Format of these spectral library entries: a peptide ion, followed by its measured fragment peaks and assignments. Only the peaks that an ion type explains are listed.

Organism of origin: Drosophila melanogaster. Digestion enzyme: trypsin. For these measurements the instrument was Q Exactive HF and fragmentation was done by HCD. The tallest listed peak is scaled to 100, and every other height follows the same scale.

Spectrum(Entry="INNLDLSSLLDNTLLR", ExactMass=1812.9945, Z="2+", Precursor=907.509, mass_to_charge=[175.118,183.112,200.138,201.123,211.107,215.138,216.098,228.134,229.092,229.116,288.202,314.179,325.151,342.175,502.330,553.258,570.287,616.378,731.406,844.485,957.577,1044.604,1131.635,1244.721,1359.739], h=[35,16,33,12,14,10,5,100,26,8,10,8,26,69,5,16,18,56,29,44,28,53,87,40,75], label=["y1","internal LS-H2O","a2","internal LS","b2-NH3","internal TL","internal NT","b2","internal NN","internal LD","y2","a3","b3-NH3","b3","y4","b5-NH3","b5","y5","y6","y7","y8","y9","y10","y11","y12"])
Probability correct: 99%

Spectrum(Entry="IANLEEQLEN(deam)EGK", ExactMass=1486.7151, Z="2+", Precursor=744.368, mass_to_charge=[101.072,102.055,129.102,130.086,147.113,157.134,185.129,186.087,186.122,200.139,204.134,228.134,243.134,258.108,259.092,299.171,315.166,333.177,353.183,357.177,369.140,371.193,384.260,387.152,412.255,428.213,430.192,448.203,500.234,559.236,577.246,690.330,801.365,818.390,929.421,947.430,1058.463,1076.476,1189.557,1374.637], h=[14,10,35,11,17,49,61,29,8,48,58,25,16,10,6,100,27,48,7,14,15,6,14,10,11,10,6,80,8,19,35,31,16,14,12,39,12,44,19,11], label=["imm(Q)","imm(E)","y1-H2O","y1-NH3","y1","a2","b2","internal AN","y2-H2O","internal NL-CO","y2","internal NL","internal LE","internal EQ","internal EE","b3","y3-H2O","y3","internal EQL-H2O","internal NLE","internal EEQ-H2O","internal EQL","a4","internal EEQ","b4","internal ANLE","y4-H2O","y4","internal LEEQ","y5-H2O","y5","y6","y7-NH3","y7","y8-H2O","y8","y9-H2O","y9","y10","y12"])
Probability correct: 99%

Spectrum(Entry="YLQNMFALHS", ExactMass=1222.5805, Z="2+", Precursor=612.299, mass_to_charge=[101.071,104.053,110.072,120.081,136.076,157.134,185.129,225.099,242.150,243.109,246.091,249.160,251.150,277.154,322.188,356.193,427.230,464.194,465.217,687.327,705.339,819.384,930.417,947.448], h=[24,7,45,37,100,10,10,16,5,44,4,53,9,9,5,12,13,6,5,5,7,8,9,5], label=["imm(Q)","imm(M)","imm(H)","imm(F)","imm(Y)","internal AL-CO","internal AL","y2-H2O","internal LQ","y2","internal NM","a2","internal LH","b2","internal ALH","y3","y4","internal NMFA","y8-H2O++","y6-H2O","y6","y7","y8-NH3","y8"])
Probability correct: 99%